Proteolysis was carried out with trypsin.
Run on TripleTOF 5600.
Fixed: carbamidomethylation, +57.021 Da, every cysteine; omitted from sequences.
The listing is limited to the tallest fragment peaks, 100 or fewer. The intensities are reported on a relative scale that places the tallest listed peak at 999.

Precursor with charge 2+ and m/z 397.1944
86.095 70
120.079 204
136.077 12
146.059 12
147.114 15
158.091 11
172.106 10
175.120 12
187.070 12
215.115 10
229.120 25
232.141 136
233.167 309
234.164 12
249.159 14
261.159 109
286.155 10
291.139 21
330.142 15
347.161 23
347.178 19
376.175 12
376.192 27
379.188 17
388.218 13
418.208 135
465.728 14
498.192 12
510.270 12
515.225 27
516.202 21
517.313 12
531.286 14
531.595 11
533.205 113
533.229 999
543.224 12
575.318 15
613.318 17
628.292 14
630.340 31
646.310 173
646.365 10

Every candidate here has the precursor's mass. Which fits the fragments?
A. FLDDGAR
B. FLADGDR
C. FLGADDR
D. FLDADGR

Answer: D, FLDADGR.

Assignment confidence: near certain, 99%
Labelled peaks:
y5: 533.229
a2: 233.167
imm(F): 120.079
y6: 646.310
y2: 232.141
y4: 418.208
b2: 261.159
imm(L/I): 86.095
b3: 376.192
y5-H2O: 515.225
internal LD: 229.120
y3: 347.161
y5-NH3: 516.202
y3-NH3: 330.142
y6-H2O: 628.292
y1: 175.120
internal DA: 187.070
y1-NH3: 158.091
y2-NH3: 215.115